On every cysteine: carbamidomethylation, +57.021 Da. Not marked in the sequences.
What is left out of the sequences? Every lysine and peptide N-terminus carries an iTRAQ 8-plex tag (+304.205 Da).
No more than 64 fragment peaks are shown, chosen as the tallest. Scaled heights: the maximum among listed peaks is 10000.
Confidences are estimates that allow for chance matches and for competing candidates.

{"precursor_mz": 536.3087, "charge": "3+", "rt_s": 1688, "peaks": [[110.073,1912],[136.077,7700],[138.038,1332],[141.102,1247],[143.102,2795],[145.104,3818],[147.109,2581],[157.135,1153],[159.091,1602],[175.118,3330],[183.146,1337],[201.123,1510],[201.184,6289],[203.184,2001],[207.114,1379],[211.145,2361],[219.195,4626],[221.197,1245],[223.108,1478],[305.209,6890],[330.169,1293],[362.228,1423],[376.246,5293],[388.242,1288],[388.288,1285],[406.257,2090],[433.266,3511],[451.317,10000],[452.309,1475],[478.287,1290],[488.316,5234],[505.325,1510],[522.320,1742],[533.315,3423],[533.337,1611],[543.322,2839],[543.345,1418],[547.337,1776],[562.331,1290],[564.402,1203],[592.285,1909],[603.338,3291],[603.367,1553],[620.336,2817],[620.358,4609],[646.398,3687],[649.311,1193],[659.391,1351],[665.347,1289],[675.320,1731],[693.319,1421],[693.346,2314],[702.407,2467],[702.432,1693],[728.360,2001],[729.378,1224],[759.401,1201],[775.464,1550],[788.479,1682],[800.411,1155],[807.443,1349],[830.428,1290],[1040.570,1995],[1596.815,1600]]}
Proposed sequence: TVDVSVVDLTVR
Assignment confidence: 85%
Could also be: anything else (15%)
Precursor error: -12.5 ppm | Matched intensity: 19% | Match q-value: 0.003 | Measured neutral mass: 1605.904 Da | Specificity: one end was not made by the enzyme
Fragment ions: y1 (175.118) | y4 (488.316) | y5 (603.338) | y6 (702.407) | b1 (406.257) | b2 (505.325) | b3 (620.358) | tag ion (305.209)

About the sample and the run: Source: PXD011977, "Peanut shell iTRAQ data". Taxon: Arachis hypogaea. The sample: run type: fraction series; material: shell; extract: high-pH reversed-phase peptide fraction; itraq channels: mixed treatment conditions. For digestion, trypsin was used. MS instrument: TripleTOF 5600.